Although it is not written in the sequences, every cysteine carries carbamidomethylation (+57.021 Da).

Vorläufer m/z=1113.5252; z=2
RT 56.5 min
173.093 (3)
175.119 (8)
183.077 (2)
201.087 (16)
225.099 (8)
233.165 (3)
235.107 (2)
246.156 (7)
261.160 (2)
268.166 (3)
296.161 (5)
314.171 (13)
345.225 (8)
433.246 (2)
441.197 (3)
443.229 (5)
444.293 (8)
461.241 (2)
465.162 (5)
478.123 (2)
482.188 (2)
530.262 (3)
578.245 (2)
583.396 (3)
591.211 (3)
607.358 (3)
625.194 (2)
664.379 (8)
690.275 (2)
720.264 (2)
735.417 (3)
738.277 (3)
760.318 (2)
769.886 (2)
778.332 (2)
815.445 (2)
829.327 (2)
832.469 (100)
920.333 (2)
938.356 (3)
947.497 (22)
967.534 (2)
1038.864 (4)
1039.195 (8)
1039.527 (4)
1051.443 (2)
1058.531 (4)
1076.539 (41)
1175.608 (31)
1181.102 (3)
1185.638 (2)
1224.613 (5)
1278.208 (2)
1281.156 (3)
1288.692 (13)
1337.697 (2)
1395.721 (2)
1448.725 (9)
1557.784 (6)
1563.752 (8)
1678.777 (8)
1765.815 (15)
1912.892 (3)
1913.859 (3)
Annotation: 175.12 [y_1] | 246.16 [y_2] | 345.23 [y_3] | 444.29 [y_4] | 607.36 [y_5] | 664.38 [y_6] | 735.42 [y_7] | 832.47 [y_8] | 947.50 [y_9] | 1076.54 [y_10] | 1175.61 [y_11] | 1288.69 [y_12] | 1448.73 [y_13] | 1563.75 [y_14] | 1678.78 [y_15] | 1765.82 [y_16] | 1912.89 [y_17] | 201.09 [b_2] | 314.17 [b_3] | 461.24 [b_4] | 778.33 [b_7] | 938.36 [b_8] | 1051.44 [b_9] | 815.45 [y_8-NH3] | 1058.53 [y_10-H2O] | 183.08 [b_2-H2O] | 296.16 [b_3-H2O] | 443.23 [b_4-H2O] | 530.26 [b_5-H2O] | 760.32 [b_7-H2O] | 173.09 [a_2] | 433.25 [a_4] | 233.17 [internal LF-CO] | 235.11 [internal FS] | 261.16 [internal LF] | 441.20 [internal VEDP] | 465.16 [internal FSDD] | 478.12 [internal SDDC]
Candidate peptides:
* EALFSDDCLVEDPAGYVVAR (confident)
PTMs: only the fixed ones
Monoisotopic mass: 2225.0310 Da
Intensity explained: 82%
Backbone bonds with an ion: 18 of 19
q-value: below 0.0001
Organism: Frankia alni

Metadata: The sample material stems from Frankia alni ACN14a. Sample conditions: strain: ACN14a. The protease used was trypsin. MS instrument: Q Exactive.